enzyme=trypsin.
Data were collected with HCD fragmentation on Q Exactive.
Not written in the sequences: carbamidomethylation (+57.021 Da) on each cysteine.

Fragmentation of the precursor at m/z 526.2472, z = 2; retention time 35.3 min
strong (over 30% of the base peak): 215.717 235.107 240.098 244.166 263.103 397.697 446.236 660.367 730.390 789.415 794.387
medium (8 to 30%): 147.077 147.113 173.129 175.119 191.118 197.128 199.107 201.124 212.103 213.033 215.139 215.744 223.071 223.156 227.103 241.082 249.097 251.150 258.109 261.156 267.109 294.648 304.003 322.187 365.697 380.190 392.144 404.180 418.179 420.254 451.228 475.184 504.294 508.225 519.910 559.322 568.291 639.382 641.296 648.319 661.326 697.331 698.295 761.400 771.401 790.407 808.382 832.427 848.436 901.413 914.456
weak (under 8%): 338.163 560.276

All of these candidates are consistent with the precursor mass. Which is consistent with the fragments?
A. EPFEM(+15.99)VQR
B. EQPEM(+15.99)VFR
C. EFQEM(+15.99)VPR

The answer is B. Matching the b and y ions to the spectrum gives 2 for A, 7 for B and 1 for C.

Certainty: 0.99
Fragment matches: 175.119 y1 +R, 322.187 y2 +F, 568.291 y4 +M(+15.99)V, 697.331 y5 +E, 794.387 y6 +P, 397.697 y6(2+), 258.109 b2 +EQ, 504.294 y4-CH4SO, 730.390 y6-CH4SO, 365.697 y6-CH4SO(2+), 240.098 b2-H2O, 241.082 b2-NH3